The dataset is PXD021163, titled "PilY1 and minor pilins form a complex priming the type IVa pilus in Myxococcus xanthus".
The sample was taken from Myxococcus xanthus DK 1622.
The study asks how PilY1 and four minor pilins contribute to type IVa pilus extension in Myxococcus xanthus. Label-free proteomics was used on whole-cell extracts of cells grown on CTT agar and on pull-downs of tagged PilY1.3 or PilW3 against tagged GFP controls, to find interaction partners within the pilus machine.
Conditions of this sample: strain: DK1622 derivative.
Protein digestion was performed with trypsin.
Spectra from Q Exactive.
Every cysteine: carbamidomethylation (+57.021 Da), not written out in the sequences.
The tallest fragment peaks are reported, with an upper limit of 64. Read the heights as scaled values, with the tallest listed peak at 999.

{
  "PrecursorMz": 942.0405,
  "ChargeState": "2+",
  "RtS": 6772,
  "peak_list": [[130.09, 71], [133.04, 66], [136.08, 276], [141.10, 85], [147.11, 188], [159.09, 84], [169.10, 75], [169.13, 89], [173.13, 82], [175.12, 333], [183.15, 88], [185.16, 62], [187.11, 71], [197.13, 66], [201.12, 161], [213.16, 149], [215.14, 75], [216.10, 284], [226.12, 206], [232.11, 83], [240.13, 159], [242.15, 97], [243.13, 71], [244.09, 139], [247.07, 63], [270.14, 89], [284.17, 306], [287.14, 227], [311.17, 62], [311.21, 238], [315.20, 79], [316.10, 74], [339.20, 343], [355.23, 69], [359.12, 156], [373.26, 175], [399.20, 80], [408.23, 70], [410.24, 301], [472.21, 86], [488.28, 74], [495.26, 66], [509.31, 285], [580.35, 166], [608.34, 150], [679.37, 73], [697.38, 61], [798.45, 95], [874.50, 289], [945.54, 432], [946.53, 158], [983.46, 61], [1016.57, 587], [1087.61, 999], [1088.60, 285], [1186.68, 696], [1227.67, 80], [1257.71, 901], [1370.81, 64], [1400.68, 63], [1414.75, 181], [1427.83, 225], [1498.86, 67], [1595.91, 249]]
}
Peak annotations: internal PA-CO (141.10); internal PA (169.10); internal SL-CO (173.13); y1 (175.12); internal SL (201.12); internal PAG (226.12); internal AGL (242.15); b3-H2O (270.14); internal LPAG (339.20); internal LAVA (355.23); y3 (373.26); internal PAGLA (410.24); y4 (488.28); b6-H2O (495.26); internal PAGLAV (509.31); b7-H2O (608.34); b8-H2O (679.37); b8 (697.38); y17(2+) (798.45); y8 (874.50); y9 (945.54); y10 (1016.57); y11 (1087.61); y12 (1186.68); y13 (1257.71); y14 (1370.81); y15 (1427.83); y16 (1498.86); y17 (1595.91)
Assignment: SSLPAGLAVAAASTVVDVVR - 90%
Modifications: none
Molecular formula: C82H143N23O27
Monoisotopic mass: 1882.0524 Da
Precursor mass error: +7.5 ppm
Bonds covered: 13 of 19
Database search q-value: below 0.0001